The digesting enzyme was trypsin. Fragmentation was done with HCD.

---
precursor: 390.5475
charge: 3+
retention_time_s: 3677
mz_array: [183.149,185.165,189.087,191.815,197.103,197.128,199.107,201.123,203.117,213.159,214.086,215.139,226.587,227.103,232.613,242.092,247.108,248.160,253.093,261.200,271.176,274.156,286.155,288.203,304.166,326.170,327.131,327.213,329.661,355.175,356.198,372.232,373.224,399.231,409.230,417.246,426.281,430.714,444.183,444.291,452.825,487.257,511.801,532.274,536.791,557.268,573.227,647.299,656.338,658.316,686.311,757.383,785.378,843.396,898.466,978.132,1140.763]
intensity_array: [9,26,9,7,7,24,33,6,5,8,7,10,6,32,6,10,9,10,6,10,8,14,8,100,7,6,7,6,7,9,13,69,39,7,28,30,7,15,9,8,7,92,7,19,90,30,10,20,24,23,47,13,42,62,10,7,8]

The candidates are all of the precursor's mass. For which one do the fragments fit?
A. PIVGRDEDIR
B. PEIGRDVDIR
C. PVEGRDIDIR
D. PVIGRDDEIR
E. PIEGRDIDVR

Result: D, PVIGRDDEIR. b and y ions that find a matching peak: 5 for A, 3 for B, 5 for C, 8 for D and 1 for E.

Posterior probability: 0.99
What each peak is: 185.165 [internal VI-CO], 197.128 [b2], 213.159 [internal VI], 271.176 [y2-NH3], 288.203 [y2], 327.213 [internal IGR], 399.231 [y3-H2O], 417.246 [y3], 426.281 [internal VIGR], 430.714 [y7(2+)], 444.183 [internal GRDD], 487.257 [y8(2+)], 532.274 [y4], 536.791 [y9(2+)], 647.299 [y5], 843.396 [y7-NH3]